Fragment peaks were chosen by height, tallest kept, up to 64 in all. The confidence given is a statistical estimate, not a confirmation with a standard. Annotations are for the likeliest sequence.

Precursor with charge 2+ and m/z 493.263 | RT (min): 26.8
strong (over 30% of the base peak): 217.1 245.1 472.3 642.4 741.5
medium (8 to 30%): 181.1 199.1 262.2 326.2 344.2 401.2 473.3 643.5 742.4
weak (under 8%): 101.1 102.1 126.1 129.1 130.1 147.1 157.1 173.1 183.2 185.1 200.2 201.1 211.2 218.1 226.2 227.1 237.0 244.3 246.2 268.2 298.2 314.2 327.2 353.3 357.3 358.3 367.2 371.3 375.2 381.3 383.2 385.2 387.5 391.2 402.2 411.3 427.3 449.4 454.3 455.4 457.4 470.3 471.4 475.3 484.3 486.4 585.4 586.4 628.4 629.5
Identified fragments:
147.1	y1+
262.2	y2+
375.2	y3+
472.3	y4+
585.4	y5+
642.4	y6+
741.5	y7+
371.3	y7++
245.1	b2+
344.2	b3+
401.2	b4+
129.1	y1-H2O+
357.3	y3-H2O+
454.3	y4-H2O+
326.2	b3-H2O+
383.2	b4-H2O+
217.1	a2+
402.2	b4+ isotope
455.4	y4-H2O+ isotope
473.3	y4+ isotope
586.4	y5+ isotope
643.5	y6+ isotope
742.4	y7+ isotope
Candidates:
  DQ(deam)VGIPLDK (confidence 0.98)
Mods: deamidation on Q2
Chemical formula: C43H72N10O16
Bond coverage: 7 of 8
Taxon: Methanothrix soehngenii
Residues the ladder does not order: D1-Q2

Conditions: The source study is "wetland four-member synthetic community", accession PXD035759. Conditions of this sample: organism: Ruminiclostridium cellulolyticum + Desulfovibrio vulgaris + Methanospirillum hungatei + Methanosaeta concilii; strain: H10 + Hildenborough + JF-1 + GP6; material: cells (quad-culture cell pellet); medium: modified VM medium with 10 g/L cellulose. The proteins had been digested by trypsin. These are HCD spectra acquired on LTQ Orbitrap Elite. The fragment scans are low resolution (about ±0.5 m/z).